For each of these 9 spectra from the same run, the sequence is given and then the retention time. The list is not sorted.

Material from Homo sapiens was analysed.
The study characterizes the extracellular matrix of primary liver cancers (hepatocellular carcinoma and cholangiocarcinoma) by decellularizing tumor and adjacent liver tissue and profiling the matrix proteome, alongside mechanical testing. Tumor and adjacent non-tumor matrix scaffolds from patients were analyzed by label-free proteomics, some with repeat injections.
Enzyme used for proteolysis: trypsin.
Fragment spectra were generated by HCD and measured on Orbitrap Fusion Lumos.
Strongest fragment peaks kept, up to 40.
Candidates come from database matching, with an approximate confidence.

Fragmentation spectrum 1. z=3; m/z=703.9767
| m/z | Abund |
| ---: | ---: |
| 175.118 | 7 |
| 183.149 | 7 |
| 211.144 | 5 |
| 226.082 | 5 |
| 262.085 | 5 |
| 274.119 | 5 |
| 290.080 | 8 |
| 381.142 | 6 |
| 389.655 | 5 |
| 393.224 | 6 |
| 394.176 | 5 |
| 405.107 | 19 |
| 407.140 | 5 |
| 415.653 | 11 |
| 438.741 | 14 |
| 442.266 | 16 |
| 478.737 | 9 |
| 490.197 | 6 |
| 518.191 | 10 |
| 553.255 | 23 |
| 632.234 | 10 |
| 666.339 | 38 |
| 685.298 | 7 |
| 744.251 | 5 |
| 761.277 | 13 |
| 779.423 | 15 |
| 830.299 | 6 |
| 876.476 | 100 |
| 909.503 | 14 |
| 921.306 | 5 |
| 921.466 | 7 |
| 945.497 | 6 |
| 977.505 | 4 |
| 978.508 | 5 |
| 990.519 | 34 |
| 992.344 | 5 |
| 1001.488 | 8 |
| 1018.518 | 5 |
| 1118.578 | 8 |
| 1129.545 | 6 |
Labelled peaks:
mz,ion
175.118,y1
393.224,y3
553.255,y4
666.339,y5
779.423,y6
876.476,y7
438.741,y7++
990.519,y8
1118.578,y9
290.080,b2
405.107,b3
518.191,b4
632.234,b5
761.277,b6
921.306,b7
992.344,b8
744.251,b6-NH3
262.085,a2
490.197,a4
183.149,internal-PL-CO
211.144,internal-PL
Assignment: C(cam)EDINEC(cam)AQNPLLC(cam)AFR (almost certain, 99%)
Elution time: 49.6 minutes

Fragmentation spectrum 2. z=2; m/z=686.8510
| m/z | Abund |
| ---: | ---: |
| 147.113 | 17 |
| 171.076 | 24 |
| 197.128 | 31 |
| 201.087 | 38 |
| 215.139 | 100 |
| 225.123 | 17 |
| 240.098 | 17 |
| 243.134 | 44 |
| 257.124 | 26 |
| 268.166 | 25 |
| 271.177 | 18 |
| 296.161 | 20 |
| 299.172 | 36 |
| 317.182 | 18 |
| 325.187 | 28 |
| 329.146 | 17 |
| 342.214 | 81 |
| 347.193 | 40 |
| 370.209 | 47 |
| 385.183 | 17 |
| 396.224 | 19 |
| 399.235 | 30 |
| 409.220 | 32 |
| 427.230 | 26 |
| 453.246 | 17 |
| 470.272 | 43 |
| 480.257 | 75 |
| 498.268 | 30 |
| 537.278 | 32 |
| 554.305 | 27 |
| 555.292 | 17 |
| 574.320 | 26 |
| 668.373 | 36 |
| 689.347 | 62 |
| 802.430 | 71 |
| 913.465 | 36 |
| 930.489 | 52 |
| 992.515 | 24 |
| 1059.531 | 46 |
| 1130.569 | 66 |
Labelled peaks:
mz,ion
147.113,y1
347.193,y3
574.320,y5
689.347,y6
802.430,y7
930.489,y8
1059.531,y9
1130.569,y10
243.134,b2
913.465,y8-NH3
225.123,b2-H2O
296.161,b3-H2O
215.139,a2
201.087,internal-AE
299.172,internal-NIA
329.146,internal-AEQ
Assignment: ELAEQLDNIAEK (almost certain, 99%)
Elution time: 36.9 minutes

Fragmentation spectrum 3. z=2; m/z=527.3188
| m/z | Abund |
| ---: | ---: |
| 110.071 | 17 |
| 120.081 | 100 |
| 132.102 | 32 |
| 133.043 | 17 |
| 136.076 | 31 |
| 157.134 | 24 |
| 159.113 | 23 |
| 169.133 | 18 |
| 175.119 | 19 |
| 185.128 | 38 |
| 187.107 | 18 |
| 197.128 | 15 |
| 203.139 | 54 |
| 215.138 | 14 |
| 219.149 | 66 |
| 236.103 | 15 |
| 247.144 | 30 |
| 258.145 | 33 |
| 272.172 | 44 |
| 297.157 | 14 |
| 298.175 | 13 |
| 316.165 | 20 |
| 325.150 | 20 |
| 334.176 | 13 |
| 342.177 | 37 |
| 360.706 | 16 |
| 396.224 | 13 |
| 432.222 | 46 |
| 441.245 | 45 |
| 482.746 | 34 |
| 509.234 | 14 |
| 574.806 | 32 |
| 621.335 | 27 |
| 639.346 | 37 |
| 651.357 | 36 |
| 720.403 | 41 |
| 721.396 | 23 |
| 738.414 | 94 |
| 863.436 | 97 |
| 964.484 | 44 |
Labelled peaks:
mz,ion
132.102,y1
203.139,y2
342.177,b3
441.245,b4
639.346,b6
738.414,b7
185.128,y2-H2O
325.150,b3-NH3
621.335,b6-H2O
720.403,b7-H2O
298.175,internal-VPT
Assignment: QNVVPTVLAL (almost certain, 99%)
Elution time: 55.3 minutes

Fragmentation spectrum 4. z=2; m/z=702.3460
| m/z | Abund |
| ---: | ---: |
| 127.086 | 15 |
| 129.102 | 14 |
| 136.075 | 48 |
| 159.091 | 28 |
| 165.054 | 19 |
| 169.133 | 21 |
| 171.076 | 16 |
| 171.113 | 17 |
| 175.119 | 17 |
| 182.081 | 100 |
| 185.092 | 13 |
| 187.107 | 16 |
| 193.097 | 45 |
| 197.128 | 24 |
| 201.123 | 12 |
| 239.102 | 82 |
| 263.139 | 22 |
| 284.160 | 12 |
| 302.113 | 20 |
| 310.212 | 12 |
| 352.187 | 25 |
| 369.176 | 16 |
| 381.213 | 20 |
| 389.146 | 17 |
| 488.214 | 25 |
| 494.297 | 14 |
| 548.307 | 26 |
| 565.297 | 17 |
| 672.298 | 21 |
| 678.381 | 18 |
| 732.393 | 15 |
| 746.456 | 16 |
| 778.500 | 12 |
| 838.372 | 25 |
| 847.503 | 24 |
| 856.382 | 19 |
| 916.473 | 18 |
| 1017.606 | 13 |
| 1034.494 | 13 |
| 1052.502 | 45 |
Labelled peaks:
mz,ion
182.081,y1
239.102,y2
352.187,y3
548.307,y5
732.393,y7
916.473,y9
187.107,b2
488.214,b4
672.298,b6
856.382,b8
1052.502,b10
838.372,b8-H2O
1034.494,b10-H2O
169.133,internal-PV-CO
171.113,internal-LG
185.092,internal-PS
197.128,internal-PV
284.160,internal-SPV
302.113,internal-WD
310.212,internal-PVL
369.176,internal-PSPS
381.213,internal-PSPV
389.146,internal-SWD
494.297,internal-PSPVL
565.297,internal-PSPSPV
136.075,imm. Y
159.091,imm. W
Assignment: VSWDPSPSPVLGY (almost certain, 99%)
Elution time: 51.2 minutes

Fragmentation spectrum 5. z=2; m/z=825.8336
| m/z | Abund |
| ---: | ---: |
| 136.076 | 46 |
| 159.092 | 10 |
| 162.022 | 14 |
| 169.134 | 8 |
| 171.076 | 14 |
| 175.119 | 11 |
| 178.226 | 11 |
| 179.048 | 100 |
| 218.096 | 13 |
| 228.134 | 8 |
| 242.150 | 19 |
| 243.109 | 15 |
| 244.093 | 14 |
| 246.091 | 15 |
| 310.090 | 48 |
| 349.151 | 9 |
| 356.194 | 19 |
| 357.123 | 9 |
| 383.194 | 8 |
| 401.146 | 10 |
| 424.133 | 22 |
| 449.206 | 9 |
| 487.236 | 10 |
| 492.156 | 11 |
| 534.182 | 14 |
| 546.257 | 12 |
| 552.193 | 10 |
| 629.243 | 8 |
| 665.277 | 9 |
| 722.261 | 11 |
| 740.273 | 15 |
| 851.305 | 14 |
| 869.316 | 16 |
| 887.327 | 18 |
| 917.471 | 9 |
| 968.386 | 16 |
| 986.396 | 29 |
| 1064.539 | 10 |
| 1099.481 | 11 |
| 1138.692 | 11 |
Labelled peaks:
mz,ion
179.048,y1
310.090,y2
424.133,y3
552.193,y4
665.277,y5
887.327,b7
986.396,b8
1099.481,b9
534.182,y4-H2O
492.156,b4-H2O
740.273,b6-H2O
869.316,b7-H2O
968.386,b8-H2O
218.096,internal-NM-CO
242.150,internal-LQ
243.109,internal-QN
246.091,internal-NM
356.194,internal-LQN
487.236,internal-LQNM
136.076,imm. Y
Assignment: EGYC(cam)FTEVLQNMC(cam) (almost certain, 99%)
Elution time: 54.2 minutes

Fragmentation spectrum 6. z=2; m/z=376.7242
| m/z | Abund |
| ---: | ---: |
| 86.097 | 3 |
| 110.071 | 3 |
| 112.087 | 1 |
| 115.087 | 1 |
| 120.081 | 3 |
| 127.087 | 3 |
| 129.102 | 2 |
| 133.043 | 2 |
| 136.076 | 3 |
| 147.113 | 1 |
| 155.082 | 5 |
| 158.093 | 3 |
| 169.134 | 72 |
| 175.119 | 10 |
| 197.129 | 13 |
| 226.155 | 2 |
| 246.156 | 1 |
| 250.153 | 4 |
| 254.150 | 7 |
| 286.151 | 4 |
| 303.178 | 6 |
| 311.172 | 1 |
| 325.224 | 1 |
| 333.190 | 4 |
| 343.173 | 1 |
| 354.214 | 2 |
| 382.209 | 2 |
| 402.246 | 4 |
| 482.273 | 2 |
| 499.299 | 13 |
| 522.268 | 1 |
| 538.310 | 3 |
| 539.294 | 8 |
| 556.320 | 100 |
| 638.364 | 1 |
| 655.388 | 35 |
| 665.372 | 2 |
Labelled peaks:
mz,ion
175.119,y1
246.156,y2
303.178,y3
402.246,y4
499.299,y5
250.153,y5++
556.320,y6
655.388,y7
197.129,b2
254.150,b3
158.093,y1-NH3
286.151,y3-NH3
482.273,y5-NH3
539.294,y6-NH3
638.364,y7-NH3
333.190,b4-H2O
169.134,a2
226.155,a3
127.087,internal-GP-CO
155.082,internal-GP
311.172,internal-GPVG
112.087,imm. R-NH3
Assignment: PVGPVGAR (almost certain, 99%)
Elution time: 27.9 minutes

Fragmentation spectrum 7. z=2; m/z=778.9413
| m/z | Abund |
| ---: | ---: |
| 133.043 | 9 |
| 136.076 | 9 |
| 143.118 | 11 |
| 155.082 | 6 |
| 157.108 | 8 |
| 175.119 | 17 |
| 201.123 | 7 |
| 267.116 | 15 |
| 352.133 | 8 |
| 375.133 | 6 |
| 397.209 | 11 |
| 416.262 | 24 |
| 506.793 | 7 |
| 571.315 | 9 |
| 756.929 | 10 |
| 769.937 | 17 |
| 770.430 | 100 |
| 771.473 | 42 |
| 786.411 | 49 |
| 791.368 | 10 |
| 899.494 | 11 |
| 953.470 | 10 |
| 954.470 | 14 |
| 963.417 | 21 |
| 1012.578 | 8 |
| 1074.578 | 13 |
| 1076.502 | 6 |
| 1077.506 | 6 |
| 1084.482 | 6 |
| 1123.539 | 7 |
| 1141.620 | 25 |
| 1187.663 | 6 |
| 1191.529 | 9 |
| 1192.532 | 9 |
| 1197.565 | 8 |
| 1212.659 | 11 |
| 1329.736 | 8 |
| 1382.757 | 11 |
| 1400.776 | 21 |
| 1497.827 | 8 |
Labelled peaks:
mz,ion
175.119,y1
416.262,y4
771.473,y7
1074.578,y10
1187.663,y11
1329.736,y13
1400.776,y14
786.411,b8
899.494,b9
1012.578,b10
506.793,b10++
1141.620,b11
571.315,b11++
1212.659,b12
1382.757,b14
157.108,y1-H2O
769.937,parent-H2O++
770.430,parent-NH3++
Assignment: RAAAITSDILEALGR (almost certain, 99%)
Elution time: 50.7 minutes

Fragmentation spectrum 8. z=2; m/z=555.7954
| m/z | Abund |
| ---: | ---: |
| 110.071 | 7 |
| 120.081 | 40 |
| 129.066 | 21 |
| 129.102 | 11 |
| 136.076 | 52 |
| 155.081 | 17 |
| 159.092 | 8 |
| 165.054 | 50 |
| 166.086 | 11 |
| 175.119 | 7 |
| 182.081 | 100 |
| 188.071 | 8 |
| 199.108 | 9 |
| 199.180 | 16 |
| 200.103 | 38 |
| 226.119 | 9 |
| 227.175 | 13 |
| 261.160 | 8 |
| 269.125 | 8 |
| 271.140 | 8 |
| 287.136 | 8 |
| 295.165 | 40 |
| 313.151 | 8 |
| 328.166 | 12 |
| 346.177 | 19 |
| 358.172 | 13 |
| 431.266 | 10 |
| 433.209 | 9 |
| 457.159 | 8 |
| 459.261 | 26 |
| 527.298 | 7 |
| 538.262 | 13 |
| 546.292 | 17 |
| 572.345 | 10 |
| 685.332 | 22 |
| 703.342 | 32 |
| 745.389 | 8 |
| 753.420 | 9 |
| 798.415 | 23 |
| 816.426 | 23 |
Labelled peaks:
mz,ion
182.081,y1
295.165,y2
753.420,y6
129.066,b2
200.103,b3
271.140,b4
358.172,b5
703.342,b8
816.426,b9
538.262,b7-H2O
685.332,b8-H2O
798.415,b9-H2O
199.108,internal-PT
199.180,internal-LL-CO
227.175,internal-LL
261.160,internal-FL
328.166,internal-PTF-H2O
346.177,internal-PTF
433.209,internal-SPTF
459.261,internal-PTFL
572.345,internal-PTFLL
120.081,imm. F
136.076,imm. Y
Assignment: GAAASPTFLLY (almost certain, 99%)
Elution time: 54.6 minutes

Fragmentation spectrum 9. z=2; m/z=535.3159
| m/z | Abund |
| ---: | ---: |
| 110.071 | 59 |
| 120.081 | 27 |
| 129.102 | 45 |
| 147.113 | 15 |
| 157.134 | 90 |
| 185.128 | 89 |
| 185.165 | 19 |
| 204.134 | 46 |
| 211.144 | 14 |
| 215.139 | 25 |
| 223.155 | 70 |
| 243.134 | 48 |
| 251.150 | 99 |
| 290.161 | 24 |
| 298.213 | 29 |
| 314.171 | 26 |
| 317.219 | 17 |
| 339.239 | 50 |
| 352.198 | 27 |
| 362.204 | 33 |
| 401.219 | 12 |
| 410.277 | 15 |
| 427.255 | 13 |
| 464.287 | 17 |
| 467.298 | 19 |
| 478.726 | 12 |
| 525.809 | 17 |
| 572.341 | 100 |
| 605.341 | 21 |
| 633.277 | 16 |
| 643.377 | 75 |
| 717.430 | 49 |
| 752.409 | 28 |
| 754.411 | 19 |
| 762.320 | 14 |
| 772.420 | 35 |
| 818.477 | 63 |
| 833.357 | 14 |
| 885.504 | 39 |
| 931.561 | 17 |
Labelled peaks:
mz,ion
362.204,y3
572.341,y5
643.377,y6
772.420,y7
885.504,y8
185.128,b2
298.213,b3
427.255,b4
754.411,y7-H2O
157.134,a2
314.171,internal-LEA
339.239,internal-PLK
410.277,internal-APLK
467.298,internal-PLKQ
Assignment: ALLEAPLKQS (almost certain, 99%)
Elution time: 35.5 minutes